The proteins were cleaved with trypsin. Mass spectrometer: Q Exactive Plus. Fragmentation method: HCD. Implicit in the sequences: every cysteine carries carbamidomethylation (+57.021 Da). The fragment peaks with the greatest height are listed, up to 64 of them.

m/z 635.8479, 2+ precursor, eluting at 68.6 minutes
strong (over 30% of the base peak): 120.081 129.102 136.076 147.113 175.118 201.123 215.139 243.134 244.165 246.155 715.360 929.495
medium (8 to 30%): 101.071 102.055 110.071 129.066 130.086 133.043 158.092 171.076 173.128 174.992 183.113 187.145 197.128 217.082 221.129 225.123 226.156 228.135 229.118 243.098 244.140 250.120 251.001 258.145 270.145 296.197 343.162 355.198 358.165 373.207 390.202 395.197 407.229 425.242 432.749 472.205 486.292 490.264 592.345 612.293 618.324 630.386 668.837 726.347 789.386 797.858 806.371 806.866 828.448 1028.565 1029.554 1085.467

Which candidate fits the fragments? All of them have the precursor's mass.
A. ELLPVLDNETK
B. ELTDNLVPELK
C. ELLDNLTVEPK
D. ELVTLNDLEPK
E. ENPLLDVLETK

Answer: D, ELVTLNDLEPK. b and y ions matched to peaks: 3 for A, 4 for B, 5 for C, 9 for D and 1 for E.

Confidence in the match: 99%
Annotation: a2 = 215.139; y1-H2O = 129.102; y2 = 244.165; b2 = 243.134; y8 = 929.495; y1 = 147.113; y6 = 715.360; y7 = 828.448; y1-NH3 = 130.086; a1 = 102.055; y9 = 1028.565; b2-H2O = 225.123; b4-H2O = 425.242; y3-H2O = 355.198; internal LND = 343.162; y3 = 373.207; y4 = 486.292; y2-H2O = 226.156; internal NDLE = 472.205